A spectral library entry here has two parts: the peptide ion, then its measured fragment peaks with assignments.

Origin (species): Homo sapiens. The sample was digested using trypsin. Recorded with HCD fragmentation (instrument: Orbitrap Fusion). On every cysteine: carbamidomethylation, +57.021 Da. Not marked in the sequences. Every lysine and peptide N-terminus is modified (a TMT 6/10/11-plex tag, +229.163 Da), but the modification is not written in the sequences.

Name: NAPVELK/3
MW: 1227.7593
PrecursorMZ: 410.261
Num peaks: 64
120.080 8
136.075 4
144.102 3
157.125 2
169.133 2 int(PV-CO)
173.149 1
175.118 3
175.155 1
176.160 2
188.160 2
193.141 1
197.128 8 int(PV)
215.139 2
226.263 3
226.662 2
230.170 28 intact tag
245.182 2 y2++
248.181 4
256.653 2
257.170 2
270.153 1
301.244 2
315.259 2
316.217 2 a1
329.237 4
331.258 1
343.255 4
344.212 20 b1
361.552 1
367.230 1
375.273 2
376.275 62 y1
386.258 2
387.255 17 a2
414.246 3
415.249 100 b2
430.281 1
459.309 2
468.306 1
474.294 2
476.307 2
480.314 3
487.310 2
489.359 29 y2
508.254 1
512.302 7 b3
513.325 3
519.295 2
574.354 1
583.374 9 a4
591.335 2
600.389 8 y3-H2O
602.355 2
611.369 16 b4
618.401 18 y3
632.386 1
638.343 2
649.307 1
706.361 2
712.420 3 a5
717.468 2 y4
723.381 3 b5-NH3
740.410 8 b5
747.409 2
Conf.: 99%

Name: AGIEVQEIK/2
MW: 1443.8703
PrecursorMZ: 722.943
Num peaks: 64
120.080 6
136.075 5
169.133 3
173.149 8
175.119 7
175.156 7
186.153 4
188.159 10
226.257 6
226.289 3
229.168 4
230.170 100 intact tag
248.180 52
273.212 10 a1
301.207 13 b1
311.173 3
335.212 10
339.235 7
358.228 16 b2
359.238 3
367.228 13
376.275 31 y1
400.277 4
443.319 11 a3
453.276 5
466.254 4
471.313 13 b3
472.310 3
481.273 15
487.305 2
489.359 15 y2
572.359 5 a4
600.354 30 b4
618.402 10 y3
622.336 5
649.395 3
671.431 5 a5
677.389 3
699.424 12 b5
713.427 3
713.926 4
729.436 4 y4-NH3
746.461 11 y4
769.405 6
799.486 3 a6
827.484 14 b6
845.526 9 y5
881.485 3
928.520 4
956.525 21 b7
965.529 11
974.569 10 y6
980.555 3
1004.547 3
1069.608 8 b8
1079.575 4
1087.628 5
1144.679 9 y8
1145.669 3
1215.706 8
1216.688 3
1269.725 4
1286.750 12
1287.744 25
Conf.: 99%

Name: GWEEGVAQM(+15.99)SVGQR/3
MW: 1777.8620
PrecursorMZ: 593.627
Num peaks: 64
157.097 3 int(GV)
158.092 3 y1-NH3
159.113 2
167.081 3
169.060 2 int(EG-H2O)
175.118 18 y1
183.076 5
186.087 3 int(GQ)
187.071 3 int(EG)
195.076 3
200.103 11 int(AQ)
212.103 2
226.272 9
230.169 8 intact tag
241.081 2
286.149 3 y2-NH3
287.191 6 b1
287.663 2
303.178 3 y2
307.660 3
315.171 2
326.144 7
343.172 7 y3-NH3
360.198 29 y3
363.178 2
366.181 3
370.195 5
372.183 2
397.200 5
402.193 6 y7-H2O++
429.195 4
445.273 8 a2
459.265 11 y4
473.267 15 b2
528.286 3 y5-H2O
529.271 3 y5-NH3
546.297 39 y5
574.315 7 a3
602.312 37 b3
602.432 3
629.335 31 y6-CH4SO
672.335 3
693.331 15 y6
703.357 7 a4
713.349 3 b4-H2O
731.354 24 b4
739.388 3
740.370 12
757.391 19 y7-CH4SO
760.385 7 a5
770.366 5 b5-H2O
787.378 4
788.376 100 b5
793.396 4
804.367 4 y7-NH3
805.381 3
811.408 5
821.394 8 y7
828.432 25 y8-CH4SO
859.453 19 a6
887.444 26 b6
892.430 8 y8
958.481 10 b7
1086.535 4 b8
Conf.: 99%

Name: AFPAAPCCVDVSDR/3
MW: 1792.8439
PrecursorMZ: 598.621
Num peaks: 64
120.081 13 immonium F
133.043 23 immonium C(cam)
136.076 11
158.092 9 y1-NH3
169.097 7 int(PA)
175.119 61 y1
175.156 6
178.064 9
185.092 7
188.159 8
213.087 15
226.118 6
226.270 20
229.167 7
230.095 30 int(PC-CO)
230.170 96 intact tag
232.111 7
248.181 11
258.090 25 int(PC)
273.212 12 a1
301.207 45 b1
327.111 12
359.212 10
375.133 8 int(CVD)
376.274 47
377.178 10 y3
418.121 9 int(PCC)
420.281 18 a2
444.300 7
448.275 100 b2
472.295 22
476.245 41 y4
491.302 11
498.321 14
501.330 7
545.326 16 b3
562.841 26
568.844 17
578.024 6
585.382 16
588.370 25 a4
591.270 27 y5
602.339 8
616.364 91 b4
619.384 16
630.363 27
638.373 6
659.410 25 a5
672.412 8
683.900 10
687.403 47 b5
690.335 19 y6
719.416 12
760.935 7
818.446 13
850.372 41 y7
855.474 20
968.555 6
970.572 6
1010.394 36 y8
1038.617 6
1039.594 7
1041.616 7
1107.459 20 y9
Conf.: 99%

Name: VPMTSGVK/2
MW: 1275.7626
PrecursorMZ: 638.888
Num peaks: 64
136.076 7
153.102 4
158.092 1
173.149 5
175.118 2
175.156 4
176.159 5
186.087 1
186.153 2
188.159 4
201.104 6 int(PM-CO)
201.125 1
226.257 3
229.098 4 int(PM)
229.167 3
230.170 100 intact tag
233.128 2
301.243 55 a1
328.234 2
329.238 51 b1
330.147 2 int(PMT)
361.208 4
376.274 21 y1
426.292 2 b2
456.189 2
465.767 1 y7-H2O++
474.198 1 int(PMTSG)
474.773 2 y7++
475.343 5 y2
489.267 6
496.254 1
506.295 2
529.337 1 a3
532.364 10 y3
545.273 2
557.331 2 b3
573.266 2 int(PMTSGV)
576.276 2
589.324 2
593.302 7
617.325 6
619.398 12 y4
658.380 1 b4
719.377 1
720.445 16 y5
745.405 1 b5
778.384 4
790.412 2
791.411 5
794.422 3
802.430 2 b6
851.485 8 y6
895.414 10
897.414 1
901.509 2 b7
904.519 2
930.529 3 y7-H2O
931.515 1 y7-NH3
947.539 3
948.538 65 y7
1008.494 1
1047.604 3
1118.638 3
1119.638 8
Conf.: 99%